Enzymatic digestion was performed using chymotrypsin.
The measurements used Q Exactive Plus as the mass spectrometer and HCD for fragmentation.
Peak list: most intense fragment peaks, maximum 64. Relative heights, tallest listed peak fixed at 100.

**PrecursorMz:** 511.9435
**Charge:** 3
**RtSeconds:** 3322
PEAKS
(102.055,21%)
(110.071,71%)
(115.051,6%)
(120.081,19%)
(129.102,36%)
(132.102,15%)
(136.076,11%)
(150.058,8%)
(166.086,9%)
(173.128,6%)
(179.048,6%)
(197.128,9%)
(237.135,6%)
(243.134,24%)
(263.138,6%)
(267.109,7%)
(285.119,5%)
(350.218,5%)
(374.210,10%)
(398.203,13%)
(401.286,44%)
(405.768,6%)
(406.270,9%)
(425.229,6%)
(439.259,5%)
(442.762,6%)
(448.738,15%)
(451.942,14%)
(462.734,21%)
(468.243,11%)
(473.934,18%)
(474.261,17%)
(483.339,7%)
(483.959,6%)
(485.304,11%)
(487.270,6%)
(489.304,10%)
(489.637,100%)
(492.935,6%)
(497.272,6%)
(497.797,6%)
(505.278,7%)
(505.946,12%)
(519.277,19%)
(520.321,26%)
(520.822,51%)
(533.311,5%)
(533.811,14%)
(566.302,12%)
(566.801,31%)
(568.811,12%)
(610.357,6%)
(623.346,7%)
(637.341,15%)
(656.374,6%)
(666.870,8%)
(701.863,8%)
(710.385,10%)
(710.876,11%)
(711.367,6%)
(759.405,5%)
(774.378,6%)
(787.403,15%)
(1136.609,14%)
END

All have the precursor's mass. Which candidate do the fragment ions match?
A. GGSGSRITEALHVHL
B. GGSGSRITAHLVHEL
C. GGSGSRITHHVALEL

Which one? B, GGSGSRITAHLVHEL. How many b and y ions does each candidate match? 5 for A, 15 for B and 6 for C.

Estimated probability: 0.99
Labelled peaks: 102.055 [imm(E)], 110.071 [imm(H)], 115.051 [b2], 132.102 [y1], 243.134 [y2-H2O], 350.218 [internal HLV], 374.210 [y6(2+)], 398.203 [y3], 462.734 [b10(2+)], 492.935 [y14(3+)], 497.272 [y4], 519.277 [b11(2+)], 568.811 [b12(2+)], 610.357 [y5], 637.341 [b13(2+)], 666.870 [y12(2+)], 701.863 [b14(2+)], 710.385 [y13(2+)], 759.405 [a9], 787.403 [b9], 1136.609 [b12]